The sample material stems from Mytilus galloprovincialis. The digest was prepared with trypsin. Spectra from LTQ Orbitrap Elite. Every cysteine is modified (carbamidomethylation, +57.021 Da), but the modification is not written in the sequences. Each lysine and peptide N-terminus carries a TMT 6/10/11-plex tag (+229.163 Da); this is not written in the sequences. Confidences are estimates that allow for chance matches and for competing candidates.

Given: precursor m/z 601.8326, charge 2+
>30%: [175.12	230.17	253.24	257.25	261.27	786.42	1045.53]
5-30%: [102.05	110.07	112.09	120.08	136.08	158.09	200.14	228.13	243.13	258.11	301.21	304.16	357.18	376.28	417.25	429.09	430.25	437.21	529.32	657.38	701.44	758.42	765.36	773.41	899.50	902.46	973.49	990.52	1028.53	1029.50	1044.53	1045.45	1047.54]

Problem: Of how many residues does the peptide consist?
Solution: 8 residues.

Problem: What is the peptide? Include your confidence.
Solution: AEVQELER (confident)

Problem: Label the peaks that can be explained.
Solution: {"E immonium": 102.05, "R-NH3 immonium": 112.09, "y1-NH3": 158.09, "y1": 175.12, "intact tag": 230.17, "b1": 301.21, "y2": 304.16, "internal EVQ": 357.18, "y3": 417.25, "b2": 430.25, "b3": 529.32, "b4": 657.38, "a5": 758.42, "y6": 773.41, "b5": 786.42, "b6": 899.50, "y7": 902.46}

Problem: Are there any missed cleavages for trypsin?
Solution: No missed cleavages.

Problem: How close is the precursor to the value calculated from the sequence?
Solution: Compared with the calculated m/z (601.8326), the error amounts to +0.1 ppm.